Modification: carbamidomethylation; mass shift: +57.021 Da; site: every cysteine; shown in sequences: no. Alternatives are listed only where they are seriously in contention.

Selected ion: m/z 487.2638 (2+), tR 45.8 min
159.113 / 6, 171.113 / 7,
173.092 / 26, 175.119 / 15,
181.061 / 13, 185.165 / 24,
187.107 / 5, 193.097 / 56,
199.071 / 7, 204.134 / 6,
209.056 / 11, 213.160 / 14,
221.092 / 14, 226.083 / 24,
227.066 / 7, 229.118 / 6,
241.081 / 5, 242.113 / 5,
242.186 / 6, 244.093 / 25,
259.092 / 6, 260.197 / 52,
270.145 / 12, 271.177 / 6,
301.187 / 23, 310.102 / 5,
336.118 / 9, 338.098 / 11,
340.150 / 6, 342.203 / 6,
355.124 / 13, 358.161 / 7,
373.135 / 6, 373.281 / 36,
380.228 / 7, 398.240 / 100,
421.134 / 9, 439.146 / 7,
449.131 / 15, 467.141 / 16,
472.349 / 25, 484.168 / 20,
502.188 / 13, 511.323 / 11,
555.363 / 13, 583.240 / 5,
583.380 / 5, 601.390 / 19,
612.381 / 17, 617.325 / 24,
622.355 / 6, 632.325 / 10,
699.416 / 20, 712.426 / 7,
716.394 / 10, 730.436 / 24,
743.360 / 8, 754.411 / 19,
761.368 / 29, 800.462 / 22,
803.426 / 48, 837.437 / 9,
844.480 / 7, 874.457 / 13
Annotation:
  260.197 y2
  373.281 y3
  472.349 y4
  601.390 y5
  730.436 y6
  844.480 y7
  244.093 b2
  373.135 b3
  242.186 y2-H2O
  583.380 y5-H2O
  712.426 y6-H2O
  226.083 b2-H2O
  227.066 b2-NH3
  355.124 b3-H2O
  484.168 b4-H2O
  583.240 b5-H2O
  340.150 int(EEV-H2O)
  342.203 int(EVI)
  358.161 int(EEV)
ID: ENEEVILK - 99%
Elemental formula: C42H72N10O16; Error: +0.3 ppm; Share of listed intensity explained: 29%; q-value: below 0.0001; Protein match: Lipopolysaccharide assembly protein A domain-containing protein (aq_1558, O67508); Organism: Aquifex aeolicus; Stretches of unproven order: L7-K8
Likely interfering peptide: GYDQLPPGK, 2+, precursor 487.75. Ions: y2 204.134, b2 221.092, y3 301.187, b3 336.118, y4 398.240, y5 511.323, y7 754.411

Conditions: In terms of species, the sample is from Aquifex aeolicus. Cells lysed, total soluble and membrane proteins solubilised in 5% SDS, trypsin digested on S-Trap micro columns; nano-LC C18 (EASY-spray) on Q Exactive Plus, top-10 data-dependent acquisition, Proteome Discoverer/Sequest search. Sample details: strain: VF5; material: cells; medium: SME mineral medium with thiosulfate under H2/CO2; time: late exponential phase; extract: total protein extract (5% SDS), S-Trap digestion. Peptides were produced with trypsin as the protease. Acquired with HCD fragmentation.